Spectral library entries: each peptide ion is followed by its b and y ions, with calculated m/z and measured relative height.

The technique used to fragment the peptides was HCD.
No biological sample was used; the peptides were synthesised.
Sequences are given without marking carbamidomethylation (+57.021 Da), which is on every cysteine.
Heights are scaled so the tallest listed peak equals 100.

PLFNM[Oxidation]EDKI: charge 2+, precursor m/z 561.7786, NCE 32
1. 132.102=17 [y1]
2. 211.144=79 [b2]
3. 260.197=23 [y2]
4. 358.213=14 [b3]
5. 375.224=11 [y3]
6. 472.255=13 [b4]
7. 504.266=8 [y4]
8. 619.291=5 [b5]
9. 651.302=15 [y5]
10. 748.333=15 [b6]
11. 765.345=36 [y6]
12. 863.360=39 [b7]
13. 912.413=100 [y7]
14. 991.455=11 [b8]
15. 1025.497=44 [y8]

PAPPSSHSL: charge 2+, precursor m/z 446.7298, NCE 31
1. 110.071=6 [imm H]
2. 132.102=3 [y1]
3. 169.097=41 [b2]
4. 219.134=12 [y2]
5. 314.158=14 [y6^2]
6. 356.193=7 [y3]
7. 362.685=100 [y7^2]
8. 443.225=6 [y4]
9. 530.257=10 [y5]
10. 627.310=70 [y6]
11. 724.362=79 [y7]
12. 795.400=11 [y8]

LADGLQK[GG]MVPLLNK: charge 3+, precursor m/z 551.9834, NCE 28
1. 147.113=6 [y1]
2. 185.128=13 [b2]
3. 261.156=11 [y2]
4. 292.692=16 [y5^2]
5. 300.155=3 [b3]
6. 342.226=1 [y6^2]
7. 357.177=3 [b4]
8. 374.240=8 [y3]
9. 420.732=3 [b7^2]
10. 470.261=7 [b5]
11. 486.253=4 [b8^2]
12. 487.324=4 [y4]
13. 528.815=5 [y8^2]
14. 535.787=3 [b9^2]
15. 584.377=100 [y5]
16. 592.845=3 [y9^2]
17. 598.320=8 [b6]
18. 649.387=1 [y10^2]
19. 677.897=4 [y11^2]
20. 683.445=15 [y6]
21. 735.411=20 [y12^2]
22. 754.419=1 [b13^2]
23. 770.929=17 [y13^2]
24. 814.486=12 [y7]
25. 840.457=7 [b7]
26. 971.498=14 [b8]
27. 1056.623=4 [y8]
28. 1070.566=5 [b9]

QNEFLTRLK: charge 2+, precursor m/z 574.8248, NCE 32
1. 147.113=13 [y1]
2. 243.109=21 [b2]
3. 260.197=13 [y2]
4. 315.719=2 [y5^2]
5. 372.151=15 [b3]
6. 389.253=23 [y6^2]
7. 416.298=21 [y3]
8. 445.230=3 [b7^2]
9. 453.774=4 [y7^2]
10. 501.772=36 [b8^2]
11. 510.795=8 [y8^2]
12. 517.346=81 [y4]
13. 519.220=2 [b4]
14. 630.430=100 [y5]
15. 777.498=88 [y6]
16. 906.541=67 [y7]
17. 1002.537=5 [b8]
18. 1020.584=26 [y8]

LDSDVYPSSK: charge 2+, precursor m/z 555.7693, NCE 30
1. 147.113=9 [y1]
2. 229.118=58 [b2]
3. 234.145=7 [y2]
4. 316.150=7 [b3]
5. 321.177=5 [y3]
6. 418.230=100 [y4]
7. 431.177=9 [b4]
8. 530.246=7 [b5]
9. 581.293=49 [y5]
10. 680.361=30 [y6]
11. 795.388=21 [y7]
12. 882.420=82 [y8]
13. 997.447=49 [y9]

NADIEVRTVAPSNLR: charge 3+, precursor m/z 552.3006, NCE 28
1. 175.119=1 [y1]
2. 186.087=25 [b2]
3. 293.669=10 [y5^2]
4. 301.114=8 [b3]
5. 329.188=3 [y6^2]
6. 414.198=2 [b4]
7. 450.233=1 [b8^2]
8. 489.278=2 [y4]
9. 507.296=4 [y9^2]
10. 535.285=1 [b10^2]
11. 556.830=16 [y10^2]
12. 586.331=18 [y5]
13. 621.352=33 [y11^2]
14. 657.368=12 [y6]
15. 677.894=33 [y12^2]
16. 735.407=100 [y13^2]
17. 770.926=18 [y14^2]
18. 857.484=1 [y8]
19. 899.458=1 [b8]